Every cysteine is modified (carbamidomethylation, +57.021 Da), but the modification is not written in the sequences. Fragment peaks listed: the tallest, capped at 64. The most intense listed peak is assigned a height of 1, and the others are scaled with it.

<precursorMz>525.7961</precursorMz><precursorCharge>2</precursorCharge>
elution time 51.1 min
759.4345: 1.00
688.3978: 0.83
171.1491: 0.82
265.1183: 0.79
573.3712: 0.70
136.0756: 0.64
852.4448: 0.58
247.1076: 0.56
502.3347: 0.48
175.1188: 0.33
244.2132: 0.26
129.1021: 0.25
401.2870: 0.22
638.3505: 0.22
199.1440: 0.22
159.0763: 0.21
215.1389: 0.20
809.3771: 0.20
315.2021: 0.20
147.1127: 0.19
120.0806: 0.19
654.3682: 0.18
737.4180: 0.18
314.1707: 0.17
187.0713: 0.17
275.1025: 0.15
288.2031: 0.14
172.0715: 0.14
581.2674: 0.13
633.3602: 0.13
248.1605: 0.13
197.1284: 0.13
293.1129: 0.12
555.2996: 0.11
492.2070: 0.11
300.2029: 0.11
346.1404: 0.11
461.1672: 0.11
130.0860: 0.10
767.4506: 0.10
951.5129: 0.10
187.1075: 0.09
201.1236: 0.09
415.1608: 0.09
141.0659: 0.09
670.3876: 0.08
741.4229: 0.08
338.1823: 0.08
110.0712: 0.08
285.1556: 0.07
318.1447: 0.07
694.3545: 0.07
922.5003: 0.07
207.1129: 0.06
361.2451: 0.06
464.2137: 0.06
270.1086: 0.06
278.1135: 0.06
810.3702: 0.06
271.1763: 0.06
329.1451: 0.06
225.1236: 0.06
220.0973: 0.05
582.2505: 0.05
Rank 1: VVDVGGYITK
Match confidence: near certain
Monoisotopic mass: 1049.5757 Da; Intensity explained: 28%; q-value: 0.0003; Protein match: Leucine rich repeat / protein phosphatase 2C domain containing protein (EHI_167290, C4MAF8); Residues: 755-764; Neutral mass: 1049.578 Da; Order not fixed by the main ion series: G5-Y7
What each peak is: 147.1127 y1, 248.1605 y2, 361.2451 y3, 638.3505 y6, 737.4180 y7, 852.4448 y8, 951.5129 y9, 199.1440 b2, 314.1707 b3, 129.1021 y1-H2O, 130.0860 y1-NH3, 171.1491 a2, 278.1135 internal GGY, 329.1451 internal DVGG, 136.0756 immonium Y

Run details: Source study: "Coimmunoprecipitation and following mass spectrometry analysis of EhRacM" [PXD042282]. Sample from Entamoeba histolytica HM-1:IMSS. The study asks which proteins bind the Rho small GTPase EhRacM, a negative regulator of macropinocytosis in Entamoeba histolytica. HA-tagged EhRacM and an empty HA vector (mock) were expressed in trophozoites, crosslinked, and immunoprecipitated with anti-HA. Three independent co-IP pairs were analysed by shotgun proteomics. Recorded for this sample: strain: HM-1:IMSS; material: trophozoites; genotype: HA-EhRacM overexpression; treatment: DSP crosslinking; medium: BIS medium; extract: anti-HA co-immunoprecipitation eluate. Protease used: trypsin. Measurements were performed with Orbitrap Fusion Lumos as the instrument.